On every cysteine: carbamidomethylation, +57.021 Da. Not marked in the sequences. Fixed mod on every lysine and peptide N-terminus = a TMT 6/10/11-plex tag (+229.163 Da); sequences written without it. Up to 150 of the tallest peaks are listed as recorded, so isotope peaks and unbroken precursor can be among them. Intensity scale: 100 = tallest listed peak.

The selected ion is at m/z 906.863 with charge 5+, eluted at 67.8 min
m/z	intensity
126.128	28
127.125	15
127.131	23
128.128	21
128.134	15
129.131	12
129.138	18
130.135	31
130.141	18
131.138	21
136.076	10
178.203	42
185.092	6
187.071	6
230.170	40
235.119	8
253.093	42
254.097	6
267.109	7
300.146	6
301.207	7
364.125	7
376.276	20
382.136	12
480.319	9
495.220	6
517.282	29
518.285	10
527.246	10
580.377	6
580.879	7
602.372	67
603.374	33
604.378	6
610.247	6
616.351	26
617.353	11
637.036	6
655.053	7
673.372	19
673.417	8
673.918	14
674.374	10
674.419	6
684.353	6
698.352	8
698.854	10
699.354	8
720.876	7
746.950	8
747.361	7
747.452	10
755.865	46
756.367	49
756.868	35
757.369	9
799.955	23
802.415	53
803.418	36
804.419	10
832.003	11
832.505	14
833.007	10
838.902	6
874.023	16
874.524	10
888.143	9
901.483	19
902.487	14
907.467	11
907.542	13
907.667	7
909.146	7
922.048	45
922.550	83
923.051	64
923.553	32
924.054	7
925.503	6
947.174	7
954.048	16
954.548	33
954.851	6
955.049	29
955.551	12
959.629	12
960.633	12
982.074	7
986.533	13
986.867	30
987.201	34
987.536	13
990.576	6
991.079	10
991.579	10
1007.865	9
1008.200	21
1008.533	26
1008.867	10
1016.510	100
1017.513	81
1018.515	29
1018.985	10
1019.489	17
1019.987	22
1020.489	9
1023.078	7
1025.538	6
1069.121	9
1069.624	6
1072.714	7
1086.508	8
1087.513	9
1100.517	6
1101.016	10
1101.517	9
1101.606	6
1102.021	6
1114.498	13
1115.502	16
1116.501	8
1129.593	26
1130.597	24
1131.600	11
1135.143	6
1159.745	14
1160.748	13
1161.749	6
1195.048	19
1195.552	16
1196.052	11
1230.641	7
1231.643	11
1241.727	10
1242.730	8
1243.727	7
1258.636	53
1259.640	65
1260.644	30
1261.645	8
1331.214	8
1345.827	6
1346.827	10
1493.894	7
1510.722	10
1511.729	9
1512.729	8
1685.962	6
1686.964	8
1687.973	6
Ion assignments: 376.276 (y1 +K), 602.372 (y3 +PE), 959.629 (y4 +K), 480.319 (y4^2+), 1072.714 (y5 +L), 1159.745 (y6 +S), 580.377 (y6^2+), 1345.827 (y7 +W), 673.417 (y7^2+), 746.950 (y8^2+ +F), 832.003 (y10^2+ +GL), 954.048 (y12^2+ +PM(+15.99)), 301.207 (b1 +A), 517.282 (b3 +SE), 616.351 (b4 +V), 673.372 (b5 +G), 802.415 (b6 +E), 901.483 (b7 +V), 1016.510 (b8 +D), 1129.593 (b9 +L), 1258.636 (b10 +E), 698.352 (b11^2+ +H), 1510.722 (b12 +D), 755.865 (b12^2+), 1018.985 (b18^2+), 1100.517 (b19^2+ +Y), 922.048 (y12-CH4SO^2+), 838.902 (b14-H2O^2+), 1101.606 (a9), 1230.641 (a10), 364.125 (int(EHD-H2O)), 382.136 (int(EHD)), 495.220 (int(DLEH)), 527.246 (int(PSLGGD)), 136.076 (imm. Y), 230.170 (intact tag), 126.128 (tag reporter), 127.125 (tag reporter), 127.131 (tag reporter), 128.128 (tag reporter), 128.134 (tag reporter), 129.131 (tag reporter), 129.138 (tag reporter), 130.135 (tag reporter), 130.141 (tag reporter), 131.138 (tag reporter), 518.285 (b3 isotope), 580.879 (y6^2+ isotope), 603.374 (y3 isotope), 604.378 (y3 2nd isotope), 617.353 (b4 isotope), 674.374 (b5 isotope), 698.854 (b11^2+ isotope), 699.354 (b11^2+ 2nd isotope), 747.452 (y8^2+ isotope), 756.367 (b12^2+ isotope), 756.868 (b12^2+ 2nd isotope), 757.369 (b12^2+ 3rd isotope), 803.418 (b6 isotope), 804.419 (b6 2nd isotope), 832.505 (y10^2+ isotope), 833.007 (y10^2+ 2nd isotope), 902.487 (b7 isotope), 922.550 (y12-CH4SO^2+ isotope), 923.051 (y12-CH4SO^2+ 2nd isotope), 923.553 (y12-CH4SO^2+ 3rd isotope), 954.548 (y12^2+ isotope), 955.049 (y12^2+ 2nd isotope), 955.551 (y12^2+ 3rd isotope), 960.633 (y4 isotope), 1017.513 (b8 isotope), 1018.515 (b8 2nd isotope), 1019.489 (b18^2+ isotope), 1019.987 (b18^2+ 2nd isotope), 1020.489 (b18^2+ 3rd isotope), 1101.016 (b19^2+ isotope), 1101.517 (b19^2+ 2nd isotope), 1102.021 (b19^2+ 3rd isotope), 1130.597 (b9 isotope), 1131.600 (b9 2nd isotope), 1160.748 (y6 isotope), 1161.749 (y6 2nd isotope), 1259.640 (b10 isotope), 1260.644 (b10 2nd isotope), 1261.645 (b10 3rd isotope), 1346.827 (y7 isotope), 1511.729 (b12 isotope), 1512.729 (b12 2nd isotope)
Ranked matches: {"ASEVGEVDLEHDPSLGGDYMGVHPM(+15.99)GLFWSLKPEK": 0.98}
Mods: oxidation on M25
Formula: C195[13C]12H316N45[15N]3O61S2
Monoisotopic mass: 4529.2856 Da
Matched intensity: 73%
Bond coverage: 22 of 34
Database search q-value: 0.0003
Order taken from the database: S2-E3, P13-D18, M20-H23, P24-M25, G26-L27, P33-E34

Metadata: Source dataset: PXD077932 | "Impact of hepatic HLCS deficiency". Sample organism: Mus musculus. Experimental condition: run type: fraction series; material: liver; genotype: Hlcs floxed; time: 24 h fasted; tmt mix: eGFP-injected control and iCre-injected Hlcs liver knockout; fraction: 8. Proteolytic enzyme: trypsin. Recorded with HCD fragmentation (instrument: Orbitrap Fusion Lumos).